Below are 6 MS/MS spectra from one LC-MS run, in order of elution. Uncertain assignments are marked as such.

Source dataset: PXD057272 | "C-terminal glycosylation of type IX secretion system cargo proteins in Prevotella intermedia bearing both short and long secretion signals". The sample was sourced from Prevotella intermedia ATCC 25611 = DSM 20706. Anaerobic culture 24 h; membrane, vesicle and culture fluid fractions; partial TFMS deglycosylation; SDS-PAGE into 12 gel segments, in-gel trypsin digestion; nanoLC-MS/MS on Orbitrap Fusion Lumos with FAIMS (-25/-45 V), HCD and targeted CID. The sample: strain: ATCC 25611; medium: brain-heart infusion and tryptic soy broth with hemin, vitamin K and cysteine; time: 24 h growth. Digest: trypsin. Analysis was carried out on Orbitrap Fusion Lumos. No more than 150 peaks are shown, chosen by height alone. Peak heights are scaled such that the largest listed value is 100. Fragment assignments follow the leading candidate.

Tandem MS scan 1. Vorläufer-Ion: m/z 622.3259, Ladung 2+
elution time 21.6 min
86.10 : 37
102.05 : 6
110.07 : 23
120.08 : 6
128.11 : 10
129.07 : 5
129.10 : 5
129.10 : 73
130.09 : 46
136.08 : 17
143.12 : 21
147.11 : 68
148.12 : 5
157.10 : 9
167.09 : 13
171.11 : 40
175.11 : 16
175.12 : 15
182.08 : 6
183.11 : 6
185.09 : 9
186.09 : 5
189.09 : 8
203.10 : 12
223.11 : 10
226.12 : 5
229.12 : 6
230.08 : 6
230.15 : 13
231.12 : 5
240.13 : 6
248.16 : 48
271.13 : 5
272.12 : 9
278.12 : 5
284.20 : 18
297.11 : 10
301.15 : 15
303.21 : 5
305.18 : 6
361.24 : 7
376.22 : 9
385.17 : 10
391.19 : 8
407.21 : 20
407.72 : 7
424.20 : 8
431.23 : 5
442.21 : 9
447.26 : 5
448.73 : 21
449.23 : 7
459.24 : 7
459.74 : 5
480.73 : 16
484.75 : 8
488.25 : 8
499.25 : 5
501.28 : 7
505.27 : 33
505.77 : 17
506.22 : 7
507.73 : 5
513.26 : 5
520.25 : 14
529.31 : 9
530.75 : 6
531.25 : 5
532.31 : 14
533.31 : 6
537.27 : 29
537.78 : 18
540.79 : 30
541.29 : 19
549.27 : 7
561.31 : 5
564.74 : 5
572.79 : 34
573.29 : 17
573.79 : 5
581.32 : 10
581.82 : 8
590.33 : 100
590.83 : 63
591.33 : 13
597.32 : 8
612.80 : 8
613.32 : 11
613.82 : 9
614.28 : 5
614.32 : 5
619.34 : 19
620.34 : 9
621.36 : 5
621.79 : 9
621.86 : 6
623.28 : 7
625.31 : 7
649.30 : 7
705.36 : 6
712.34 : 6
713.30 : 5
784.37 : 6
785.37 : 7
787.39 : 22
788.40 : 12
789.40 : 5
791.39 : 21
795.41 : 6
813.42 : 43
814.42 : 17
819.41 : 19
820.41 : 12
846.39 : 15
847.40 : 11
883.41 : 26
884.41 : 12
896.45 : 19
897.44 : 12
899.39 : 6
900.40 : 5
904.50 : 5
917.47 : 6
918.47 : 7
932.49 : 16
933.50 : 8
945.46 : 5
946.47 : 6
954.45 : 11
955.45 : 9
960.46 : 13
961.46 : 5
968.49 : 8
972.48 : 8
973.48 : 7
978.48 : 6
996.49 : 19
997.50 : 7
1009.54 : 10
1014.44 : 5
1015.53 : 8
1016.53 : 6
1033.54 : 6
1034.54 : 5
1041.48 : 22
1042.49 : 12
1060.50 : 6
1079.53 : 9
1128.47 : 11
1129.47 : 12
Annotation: 147.11 y1 +K | 248.16 y2 +T | 361.24 y3 +L | 532.31 y5 +GN | 619.34 y6 +S | 813.42 y7 +H[Carbamidomethyl] | 407.21 y7^2+ | 960.46 y8 +M[Oxidation] | 480.73 y8^2+ | 537.27 y9^2+ +L | 572.79 y10^2+ +A | 171.11 b2 +VA | 284.20 b3 +L | 431.23 b4 +M[Oxidation] | 625.31 b5 +H[Carbamidomethyl] | 712.34 b6 +S | 883.41 b8 +GN | 442.21 b8^2+ | 996.49 b9 +L | 549.27 b10^2+ +T | 129.10 y1-H2O | 130.09 y1-NH3 | 230.15 y2-H2O | 795.41 y7-H2O | 896.45 y8-CH4SO | 448.73 y8-CH4SO^2+ | 1009.54 y9-CH4SO | 505.27 y9-CH4SO^2+ | 540.79 y10-CH4SO^2+ | 561.31 b5-CH4SO | 705.36 b7-CH4SO | 819.41 b8-CH4SO | 932.49 b9-CH4SO | 978.48 b9-H2O | 1033.54 b10-CH4SO | 1079.53 b10-H2O | 143.12 a2 | 597.32 a5 | 968.49 a9 | 590.33 precursor-CH4SO^2+ | 613.32 precursor-H2O^2+ | 86.10 Imm-L/I | 110.07 Imm-H | 148.12 y1 iso1 | 407.72 y7^2+ iso1 | 449.23 y8-CH4SO^2+ iso1 | 505.77 y9-CH4SO^2+ iso1 | 533.31 y5 iso1 | 537.78 y9^2+ iso1 | 541.29 y10-CH4SO^2+ iso1 | 573.29 y10^2+ iso1 | 573.79 y10^2+ iso2 | 590.83 precursor-CH4SO^2+ iso1 | 591.33 precursor-CH4SO^2+ iso2 | 613.82 precursor-H2O^2+ iso1 | 614.32 precursor-H2O^2+ iso2 | 620.34 y6 iso1 | 814.42 y7 iso1 | 820.41 b8-CH4SO iso1 | 884.41 b8 iso1 | 933.50 b9-CH4SO iso1 | 961.46 y8 iso1 | 997.50 b9 iso1 | 1034.54 b10-CH4SO iso1
Proposed peptides:
* VALM[Oxidation]H[Carbamidomethyl]SGNLTK, fair, 75%
* another sequence or form, speculative, 25%

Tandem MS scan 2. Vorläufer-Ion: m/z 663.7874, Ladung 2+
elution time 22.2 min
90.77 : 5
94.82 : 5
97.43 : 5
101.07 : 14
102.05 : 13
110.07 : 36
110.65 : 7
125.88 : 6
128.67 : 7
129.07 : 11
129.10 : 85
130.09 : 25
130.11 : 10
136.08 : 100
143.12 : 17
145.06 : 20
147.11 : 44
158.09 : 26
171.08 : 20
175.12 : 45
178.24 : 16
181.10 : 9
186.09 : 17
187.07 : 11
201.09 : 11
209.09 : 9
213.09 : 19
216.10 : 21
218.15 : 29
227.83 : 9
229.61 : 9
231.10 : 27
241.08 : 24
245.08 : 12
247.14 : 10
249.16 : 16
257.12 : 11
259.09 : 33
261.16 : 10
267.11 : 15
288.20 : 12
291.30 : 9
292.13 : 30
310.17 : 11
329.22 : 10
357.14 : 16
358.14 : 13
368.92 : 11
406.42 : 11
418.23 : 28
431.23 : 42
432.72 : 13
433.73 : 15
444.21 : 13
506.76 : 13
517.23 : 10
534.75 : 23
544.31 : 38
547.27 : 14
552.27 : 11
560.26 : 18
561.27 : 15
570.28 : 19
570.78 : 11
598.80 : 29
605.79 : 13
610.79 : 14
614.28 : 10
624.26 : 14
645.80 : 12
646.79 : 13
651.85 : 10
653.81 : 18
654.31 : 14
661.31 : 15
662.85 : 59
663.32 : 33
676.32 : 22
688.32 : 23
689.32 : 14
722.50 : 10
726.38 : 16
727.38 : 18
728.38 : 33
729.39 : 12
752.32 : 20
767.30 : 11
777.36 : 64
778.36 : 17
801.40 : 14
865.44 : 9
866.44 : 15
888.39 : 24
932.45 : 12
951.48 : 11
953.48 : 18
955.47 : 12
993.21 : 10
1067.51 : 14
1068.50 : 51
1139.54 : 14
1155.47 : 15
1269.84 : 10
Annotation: 147.11 y1 +K | 218.15 y2 +A | 418.23 y4 +GE[Methyl] | 547.27 y5 +E | 676.32 y6 +E | 777.36 y7 +T | 1068.50 y9 +YQ | 534.75 y9^2+ | 259.09 b2 +EE | 129.10 y1-H2O | 130.09 y1-NH3 | 888.39 y8-NH3 | 444.21 y8-H2O^2+ | 241.08 b2-H2O | 102.05 a1 | 231.10 a2 | 101.07 Imm-Q | 136.08 Imm-Y | 130.11 y1-H2O iso1 | 778.36 y7 iso1
Proposed peptides:
* EEYQTEEGE[Methyl]AK, good, 85%
* another sequence or form, speculative, 15%
Error: -1.6 ppm
Intensity explained: 34%
From protein: succinate dehydrogenase (sdhA, A0A0S3UKA6)
Protein's organism: Prevotella intermedia

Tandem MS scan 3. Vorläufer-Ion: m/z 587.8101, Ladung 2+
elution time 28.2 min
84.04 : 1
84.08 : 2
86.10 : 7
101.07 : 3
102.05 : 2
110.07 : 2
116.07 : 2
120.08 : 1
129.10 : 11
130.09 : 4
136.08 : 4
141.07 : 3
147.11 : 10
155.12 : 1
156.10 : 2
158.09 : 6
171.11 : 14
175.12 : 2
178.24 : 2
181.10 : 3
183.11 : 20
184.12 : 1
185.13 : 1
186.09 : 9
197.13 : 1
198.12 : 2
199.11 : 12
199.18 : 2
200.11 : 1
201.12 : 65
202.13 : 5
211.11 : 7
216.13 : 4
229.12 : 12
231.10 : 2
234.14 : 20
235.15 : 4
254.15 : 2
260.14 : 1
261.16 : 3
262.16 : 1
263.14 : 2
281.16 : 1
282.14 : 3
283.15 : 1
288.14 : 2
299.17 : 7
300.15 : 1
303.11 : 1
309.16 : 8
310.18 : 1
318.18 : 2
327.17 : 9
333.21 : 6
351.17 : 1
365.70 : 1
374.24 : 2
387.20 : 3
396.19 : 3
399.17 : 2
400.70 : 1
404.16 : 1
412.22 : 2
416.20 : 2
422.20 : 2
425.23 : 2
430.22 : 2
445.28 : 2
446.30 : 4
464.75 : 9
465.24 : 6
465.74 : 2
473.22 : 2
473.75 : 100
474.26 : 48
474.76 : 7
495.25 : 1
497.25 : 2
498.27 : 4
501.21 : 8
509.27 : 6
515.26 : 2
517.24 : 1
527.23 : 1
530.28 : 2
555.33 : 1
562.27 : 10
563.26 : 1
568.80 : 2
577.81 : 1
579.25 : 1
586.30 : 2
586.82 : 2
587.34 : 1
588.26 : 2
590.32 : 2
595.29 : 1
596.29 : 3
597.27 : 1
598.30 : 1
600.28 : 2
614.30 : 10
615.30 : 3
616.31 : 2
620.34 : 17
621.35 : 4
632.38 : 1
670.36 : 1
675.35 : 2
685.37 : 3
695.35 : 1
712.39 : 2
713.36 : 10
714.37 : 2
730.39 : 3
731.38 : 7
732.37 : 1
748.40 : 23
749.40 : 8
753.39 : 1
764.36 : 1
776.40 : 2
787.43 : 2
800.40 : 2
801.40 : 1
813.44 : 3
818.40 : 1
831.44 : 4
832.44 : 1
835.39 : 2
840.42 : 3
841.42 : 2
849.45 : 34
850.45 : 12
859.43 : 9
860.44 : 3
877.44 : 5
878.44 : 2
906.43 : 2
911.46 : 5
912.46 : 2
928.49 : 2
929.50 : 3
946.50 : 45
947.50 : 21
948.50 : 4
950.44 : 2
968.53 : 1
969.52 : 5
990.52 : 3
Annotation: 147.11 y1 +K | 234.14 y2 +S | 333.21 y3 +V | 446.30 y4 +L | 620.34 y5 +C[Propionamide] | 748.40 y6 +Q | 849.45 y7 +T | 425.23 y7^2+ | 946.50 y8 +P | 473.75 y8^2+ | 229.12 b2 +EV | 129.10 y1-H2O | 130.09 y1-NH3 | 216.13 y2-H2O | 730.39 y6-H2O | 731.38 y6-NH3 | 365.70 y6-H2O^2+ | 831.44 y7-H2O | 928.49 y8-H2O | 464.75 y8-H2O^2+ | 465.24 y8-NH3^2+ | 211.11 b2-H2O | 102.05 a1 | 201.12 a2 | 171.11 int(PT-CO) | 181.10 int(PT-H2O) | 197.13 int(VP) | 199.11 int(PT) | 260.14 int(C[Propionamide]L-CO) | 288.14 int(C[Propionamide]L) | 303.11 int(QC[Propionamide]) | 309.16 int(PTQ-H2O) | 327.17 int(PTQ) | 387.20 int(C[Propionamide]LV) | 404.16 int(TQC[Propionamide]) | 416.20 int(QC[Propionamide]L) | 501.21 int(PTQC[Propionamide]) | 515.26 int(QC[Propionamide]LV) | 517.24 int(TQC[Propionamide]L) | 614.30 int(PTQC[Propionamide]L) | 713.36 int(PTQC[Propionamide]LV) | 84.04 Imm-E-H2O | 84.08 Imm-K-NH3 | 86.10 Imm-L/I | 101.07 Imm-Q | 200.11 int(PT) iso1 | 202.13 a2 iso1 | 235.15 y2 iso1 | 465.74 y8-NH3^2+ iso1 | 474.26 y8^2+ iso1 | 474.76 y8^2+ iso2 | 615.30 int(PTQC[Propionamide]L) iso1 | 621.35 y5 iso1 | 714.37 int(PTQC[Propionamide]LV) iso1 | 749.40 y6 iso1 | 832.44 y7-H2O iso1 | 850.45 y7 iso1 | 947.50 y8 iso1 | 948.50 y8 iso2
Proposed peptides:
* EVPTQC[Propionamide]LVSK, good, 90%
Error: -0.6 ppm
Intensity explained: 73%
From protein: Uncharacterized protein (CUB97_08005, A0A2D3M5J7)
Protein's organism: Prevotella intermedia

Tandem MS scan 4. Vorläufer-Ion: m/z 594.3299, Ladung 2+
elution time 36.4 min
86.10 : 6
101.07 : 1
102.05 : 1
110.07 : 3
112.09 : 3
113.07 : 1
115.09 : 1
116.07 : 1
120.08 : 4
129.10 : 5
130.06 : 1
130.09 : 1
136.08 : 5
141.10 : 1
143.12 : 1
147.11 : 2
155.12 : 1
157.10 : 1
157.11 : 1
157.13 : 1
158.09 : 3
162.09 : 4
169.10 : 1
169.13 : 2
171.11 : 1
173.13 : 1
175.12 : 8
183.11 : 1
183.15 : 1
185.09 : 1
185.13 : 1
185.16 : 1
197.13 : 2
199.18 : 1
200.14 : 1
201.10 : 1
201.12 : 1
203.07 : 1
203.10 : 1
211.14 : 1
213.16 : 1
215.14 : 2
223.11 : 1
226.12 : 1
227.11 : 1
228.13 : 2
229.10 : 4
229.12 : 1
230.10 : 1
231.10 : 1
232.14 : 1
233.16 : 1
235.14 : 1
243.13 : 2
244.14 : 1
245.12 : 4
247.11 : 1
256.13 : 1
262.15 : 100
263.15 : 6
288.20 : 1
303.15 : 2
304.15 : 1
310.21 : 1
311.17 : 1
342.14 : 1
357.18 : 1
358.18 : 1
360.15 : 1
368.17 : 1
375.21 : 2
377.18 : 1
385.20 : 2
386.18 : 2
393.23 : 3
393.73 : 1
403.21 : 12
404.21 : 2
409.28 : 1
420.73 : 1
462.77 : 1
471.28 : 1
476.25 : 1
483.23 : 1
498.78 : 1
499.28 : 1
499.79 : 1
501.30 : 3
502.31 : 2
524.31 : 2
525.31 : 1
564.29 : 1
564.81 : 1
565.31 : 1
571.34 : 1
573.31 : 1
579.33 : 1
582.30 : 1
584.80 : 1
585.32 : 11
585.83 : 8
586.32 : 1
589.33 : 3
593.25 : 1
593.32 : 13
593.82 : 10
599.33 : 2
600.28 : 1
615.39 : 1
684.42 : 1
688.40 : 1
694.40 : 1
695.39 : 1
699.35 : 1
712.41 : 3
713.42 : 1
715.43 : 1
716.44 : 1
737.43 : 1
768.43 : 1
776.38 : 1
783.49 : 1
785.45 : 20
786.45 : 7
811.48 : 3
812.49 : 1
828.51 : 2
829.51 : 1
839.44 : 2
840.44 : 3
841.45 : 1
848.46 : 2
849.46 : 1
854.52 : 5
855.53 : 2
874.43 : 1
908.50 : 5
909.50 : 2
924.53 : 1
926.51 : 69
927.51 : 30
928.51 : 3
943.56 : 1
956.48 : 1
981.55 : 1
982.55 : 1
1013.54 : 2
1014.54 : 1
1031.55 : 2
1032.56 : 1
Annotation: 175.12 y1 +R | 262.15 y2 +S | 377.18 y3 +D | 476.25 y4 +V | 589.33 y5 +L | 688.40 y6 +V | 785.45 y7 +P | 393.23 y7^2+ | 471.28 y8^2+ +R | 499.79 y9^2+ +G | 247.11 b2 +[Acetyl]-FG | 403.21 b3 +R | 599.33 b5 +PV | 712.41 b6 +L | 811.48 b7 +V | 926.51 b8 +D | 1013.54 b9 +S | 157.11 y1-H2O | 158.09 y1-NH3 | 244.14 y2-H2O | 245.12 y2-NH3 | 360.15 y3-NH3 | 768.43 y7-NH3 | 924.53 y8-NH3 | 462.77 y8-NH3^2+ | 981.55 y9-NH3 | 229.10 b2-H2O | 385.20 b3-H2O | 386.18 b3-NH3 | 483.23 b4-NH3 | 582.30 b5-NH3 | 694.40 b6-H2O | 695.39 b6-NH3 | 908.50 b8-H2O | 162.09 a1 | 375.21 a3 | 571.34 a5 | 684.42 a6 | 783.49 a7 | 585.32 precursor-H2O^2+ | 169.13 int(PV-CO) | 185.16 int(VL-CO) | 197.13 int(PV) | 203.07 int(DS) | 213.16 int(VL) | 310.21 int(PVL) | 409.28 int(PVLV) | 524.31 int(PVLVD) | 86.10 Imm-L/I | 112.09 Imm-R-NH3 | 120.08 Imm-F | 230.10 b2-H2O iso1 | 263.15 y2 iso1 | 393.73 y7^2+ iso1 | 404.21 b3 iso1 | 525.31 int(PVLVD) iso1 | 585.83 precursor-H2O^2+ iso1 | 713.42 b6 iso1 | 786.45 y7 iso1 | 812.49 b7 iso1 | 909.50 b8-H2O iso1 | 927.51 b8 iso1 | 928.51 b8 iso2 | 982.55 y9-NH3 iso1 | 1014.54 b9 iso1
Proposed peptides:
* [Acetyl]-FGRPVLVDSR, good, 85%
* another sequence or form, speculative, 15%
Error: -0.5 ppm
Intensity explained: 75%

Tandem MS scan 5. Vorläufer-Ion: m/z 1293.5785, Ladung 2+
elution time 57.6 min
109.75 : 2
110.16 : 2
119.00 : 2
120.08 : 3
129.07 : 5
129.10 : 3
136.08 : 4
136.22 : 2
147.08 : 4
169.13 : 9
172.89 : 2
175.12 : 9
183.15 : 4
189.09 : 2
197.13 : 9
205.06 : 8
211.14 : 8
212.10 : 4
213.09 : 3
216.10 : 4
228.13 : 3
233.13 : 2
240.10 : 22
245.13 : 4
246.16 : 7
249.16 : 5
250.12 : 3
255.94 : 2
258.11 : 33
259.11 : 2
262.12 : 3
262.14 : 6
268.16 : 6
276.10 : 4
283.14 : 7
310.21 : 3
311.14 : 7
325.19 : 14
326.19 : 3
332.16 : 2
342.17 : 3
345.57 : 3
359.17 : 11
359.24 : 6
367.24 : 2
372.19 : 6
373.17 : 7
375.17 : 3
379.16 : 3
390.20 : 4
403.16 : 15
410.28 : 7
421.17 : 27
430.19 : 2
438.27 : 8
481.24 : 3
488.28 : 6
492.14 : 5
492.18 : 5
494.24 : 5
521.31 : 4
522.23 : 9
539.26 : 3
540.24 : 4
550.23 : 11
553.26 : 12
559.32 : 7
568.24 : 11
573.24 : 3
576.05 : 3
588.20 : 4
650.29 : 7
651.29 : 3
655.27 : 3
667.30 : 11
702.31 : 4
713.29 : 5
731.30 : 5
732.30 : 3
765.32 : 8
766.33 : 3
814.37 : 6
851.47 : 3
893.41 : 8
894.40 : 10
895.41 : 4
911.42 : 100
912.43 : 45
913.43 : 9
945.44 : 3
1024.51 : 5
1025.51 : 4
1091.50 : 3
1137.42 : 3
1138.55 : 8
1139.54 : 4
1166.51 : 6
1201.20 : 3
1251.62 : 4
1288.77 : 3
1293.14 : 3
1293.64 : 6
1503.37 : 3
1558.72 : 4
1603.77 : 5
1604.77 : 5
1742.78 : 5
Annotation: 262.14 y2 +DK | 390.20 y3 +Q | 553.26 y4 +Y | 667.30 y5 +N | 814.37 y6 +F | 911.42 y7 +P | 1024.51 y8 +I | 1138.55 y9 +N | 1251.62 y10 +I | 258.11 b2 +[Acetyl]-SQ | 421.17 b3 +Y | 568.24 b4 +F | 731.30 b5 +Y | 129.10 y1-H2O | 372.19 y3-H2O | 373.17 y3-NH3 | 893.41 y7-H2O | 894.40 y7-NH3 | 240.10 b2-H2O | 403.16 b3-H2O | 550.23 b4-H2O | 713.29 b5-H2O | 540.24 a4 | 183.15 int(IP-CO) | 211.14 int(IP) | 228.13 int(IN) | 245.13 int(PF) | 262.12 int(FN) | 283.14 int(YF-CO) | 311.14 int(YF) | 325.19 int(NIP) | 359.17 int(PFN) | 375.17 int(M[Oxidation]IN) | 438.27 int(INIP) | 492.14 int(DNDM[Oxidation]) | 522.23 int(PFNY) | 650.29 int(PFNYQ) | 765.32 int(PFNYQD) | 120.08 Imm-F | 136.08 Imm-Y | 259.11 b2 iso1 | 326.19 int(NIP) iso1 | 651.29 int(PFNYQ) iso1 | 732.30 b5 iso1 | 766.33 int(PFNYQD) iso1 | 895.41 y7-NH3 iso1 | 912.43 y7 iso1 | 913.43 y7 iso2 | 1025.51 y8 iso1
Proposed peptides:
* [Acetyl]-SQYFYIDNDM[Oxidation]INIPFNYQDK, good, 85%
* another sequence or form, speculative, 15%
Error: +0.2 ppm
Intensity explained: 68%

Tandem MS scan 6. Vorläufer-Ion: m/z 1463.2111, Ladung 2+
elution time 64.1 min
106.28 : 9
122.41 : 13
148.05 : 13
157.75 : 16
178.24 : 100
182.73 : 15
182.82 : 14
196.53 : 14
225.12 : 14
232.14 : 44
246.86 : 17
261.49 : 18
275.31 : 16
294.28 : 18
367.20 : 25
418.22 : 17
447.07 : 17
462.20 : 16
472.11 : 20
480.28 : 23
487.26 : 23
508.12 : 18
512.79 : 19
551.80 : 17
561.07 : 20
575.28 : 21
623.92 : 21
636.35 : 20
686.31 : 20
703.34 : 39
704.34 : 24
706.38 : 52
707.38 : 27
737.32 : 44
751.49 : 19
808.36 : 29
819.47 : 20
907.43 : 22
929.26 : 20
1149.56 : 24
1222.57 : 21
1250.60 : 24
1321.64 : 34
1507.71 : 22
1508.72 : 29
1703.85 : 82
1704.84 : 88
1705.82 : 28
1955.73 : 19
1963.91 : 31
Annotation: 232.14 y2 +GR | 737.32 y7 | 808.36 y8 +A | 907.43 y9 +V | 1149.56 y11 +LE | 1250.60 y12 +T | 1321.64 y13 +A | 1507.71 y14 +W | 1703.85 y16 +PV | 575.28 b5 | 703.34 b6 +Q | 1222.57 b11 | 686.31 b6-NH3 | 462.20 int(PSYN) | 704.34 b6 iso1 | 1508.72 y14 iso1 | 1704.84 y16 iso1
Proposed peptides:
* IPSYNQLFSGDPVWATLEVAGLGM[Dioxidation]DGR, speculative, 35%
* another sequence or form, fair, 65%